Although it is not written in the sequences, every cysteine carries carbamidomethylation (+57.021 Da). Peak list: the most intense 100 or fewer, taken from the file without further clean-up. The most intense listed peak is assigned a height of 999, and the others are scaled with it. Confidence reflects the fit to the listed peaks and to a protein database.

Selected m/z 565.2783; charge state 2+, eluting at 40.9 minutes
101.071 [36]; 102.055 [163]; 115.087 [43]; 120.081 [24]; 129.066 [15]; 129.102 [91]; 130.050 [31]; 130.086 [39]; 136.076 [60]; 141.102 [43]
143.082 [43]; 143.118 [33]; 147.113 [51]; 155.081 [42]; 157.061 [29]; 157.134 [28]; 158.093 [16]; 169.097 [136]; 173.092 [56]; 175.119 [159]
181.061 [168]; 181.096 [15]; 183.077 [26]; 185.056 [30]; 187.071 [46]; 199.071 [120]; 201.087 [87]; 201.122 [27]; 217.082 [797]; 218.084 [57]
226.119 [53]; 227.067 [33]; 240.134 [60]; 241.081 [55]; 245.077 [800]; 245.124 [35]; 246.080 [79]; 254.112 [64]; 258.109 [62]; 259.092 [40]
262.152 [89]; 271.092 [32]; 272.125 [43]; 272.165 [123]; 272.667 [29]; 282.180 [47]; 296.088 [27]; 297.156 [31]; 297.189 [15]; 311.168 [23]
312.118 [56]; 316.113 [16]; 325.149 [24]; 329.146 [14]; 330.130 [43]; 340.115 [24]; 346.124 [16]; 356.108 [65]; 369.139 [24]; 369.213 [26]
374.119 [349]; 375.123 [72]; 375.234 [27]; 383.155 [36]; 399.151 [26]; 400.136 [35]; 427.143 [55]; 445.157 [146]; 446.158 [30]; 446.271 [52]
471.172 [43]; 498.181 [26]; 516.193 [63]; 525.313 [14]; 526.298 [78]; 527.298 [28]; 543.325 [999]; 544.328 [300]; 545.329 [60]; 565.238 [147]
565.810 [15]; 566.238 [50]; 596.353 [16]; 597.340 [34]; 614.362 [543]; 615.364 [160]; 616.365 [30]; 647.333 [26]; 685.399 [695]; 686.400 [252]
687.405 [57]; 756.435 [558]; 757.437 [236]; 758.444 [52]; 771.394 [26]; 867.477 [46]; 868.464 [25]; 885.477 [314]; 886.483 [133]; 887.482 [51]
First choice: DEEAAAPAISR
Reliability: 0.99
Modified residues: none | Monoisotopic mass: 1128.5411 Da | Precursor error: +0.8 ppm | Source protein: Uncharacterized protein (D9Q98_008305, A0A9D4TGG3) | Residues the ladder does not order: D1-E2
Assigned peaks: y1 (175.119) | y2 (262.152) | y3 (375.234) | y4 (446.271) | y5 (543.325) | y5++ (272.165) | y6 (614.362) | y7 (685.399) | y8 (756.435) | y9 (885.477) | b2 (245.077) | b3 (374.119) | b4 (445.157) | b5 (516.193) | y1-NH3 (158.093) | y2-NH3 (245.124) | y5-H2O (525.313) | y5-NH3 (526.298) | y6-H2O (596.353) | y6-NH3 (597.340) | b2-H2O (227.067) | b3-H2O (356.108) | b4-H2O (427.143) | b5-H2O (498.181) | a2 (217.082) | a3 (346.124) | internal AA-CO (115.087) | internal AP-CO (141.102) | internal AA (143.082) | internal AP (169.097) | internal EA-CO (173.092) | internal EA-H2O (183.077) | internal EA (201.087) | internal IS (201.122) | internal AAP (240.134) | internal EE-H2O (241.081) | internal EAA-H2O (254.112) | internal EE (259.092) | internal EAA (272.125) | internal PAI (282.180) | internal AAAP (311.168) | internal EEA-H2O (312.118) | internal EEA (330.130) | internal PAIS (369.213) | Imm-E (102.055) | a2 13C (218.084) | b2 13C (246.080) | y5++ 13C (272.667) | b3 13C (375.123) | b4 13C (446.158) | y5-NH3 13C (527.298) | y5 13C (544.328) | y5 13C2 (545.329) | y6 13C (615.364) | y6 13C2 (616.365) | y7 13C (686.400) | y7 13C2 (687.405) | y8 13C (757.437) | y8 13C2 (758.444) | y9 13C (886.483) | y9 13C2 (887.482)

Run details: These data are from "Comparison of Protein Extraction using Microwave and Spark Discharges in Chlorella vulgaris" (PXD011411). Sample species: Chlorella vulgaris. The sample: material: whole cells; treatment: spark discharge; extract: pellet; time: directly processed. Cleavage enzyme: trypsin. These are HCD spectra acquired on Q Exactive.